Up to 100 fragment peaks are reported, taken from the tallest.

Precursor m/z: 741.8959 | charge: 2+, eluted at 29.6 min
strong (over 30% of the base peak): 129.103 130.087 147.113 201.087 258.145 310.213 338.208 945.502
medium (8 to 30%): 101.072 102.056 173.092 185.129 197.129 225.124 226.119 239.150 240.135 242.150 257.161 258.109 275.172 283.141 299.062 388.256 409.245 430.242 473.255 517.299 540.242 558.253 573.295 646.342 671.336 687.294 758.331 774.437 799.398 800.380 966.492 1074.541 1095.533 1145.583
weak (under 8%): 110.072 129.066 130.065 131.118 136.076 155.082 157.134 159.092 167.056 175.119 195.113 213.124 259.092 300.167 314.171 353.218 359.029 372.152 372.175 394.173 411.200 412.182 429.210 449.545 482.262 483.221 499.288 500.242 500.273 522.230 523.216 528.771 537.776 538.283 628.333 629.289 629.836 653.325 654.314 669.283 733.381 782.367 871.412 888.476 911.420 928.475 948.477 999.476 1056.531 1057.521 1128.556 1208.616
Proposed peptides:
1. [Gln->pyro-Glu]-QLIAEGNKEELQK (prob. 0.99)
Monoisotopic mass: 1481.7726 Da
Explained intensity: 75%
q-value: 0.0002
Protein match: Phosphoglucomutase 2 (PGM2, A0A3Q2GWI8)
Location: 44-56
Neutral mass: 1481.777 Da
Annotated peaks:
ion	m/z
immonium Q	101.072
immonium E	102.056
y1-18	129.103
y1-17	130.087
y1	147.113
internal IA-28	157.134
internal AE-28	173.092
internal IA	185.129
a2	197.129
internal AE	201.087
b2	225.124
internal LQ	242.150
y2-18	257.161
internal AEG	258.109
y2-17	258.145
internal EE	259.092
y2	275.172
internal GNK	300.167
a3	310.213
internal IAE	314.171
b3	338.208
internal AEGN	372.152
internal EEL	372.175
y3	388.256
b4	409.245
internal EGNK	429.210
y8^2	473.255
y4-18	499.288
y4-17	500.273
y4	517.299
y9-18^2	528.771
y9^2	537.776
b5	538.283
y10^2	573.295
y5-18	628.333
y11^2	629.836
y5	646.342
parent-17^2	733.381
y6	774.437
y7	888.476
y8-17	928.475
y8	945.502
b9-18	948.477
b9	966.492
y9-18	1056.531
y9-17	1057.521
y9	1074.541
b10	1095.533
y10-17	1128.556
y10	1145.583
b11	1208.616

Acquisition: Sample: Equus caballus. Recorded for this sample: material: synovial fluid; extract: native (no depletion). The sample was digested using trypsin. Instrument | Q Exactive.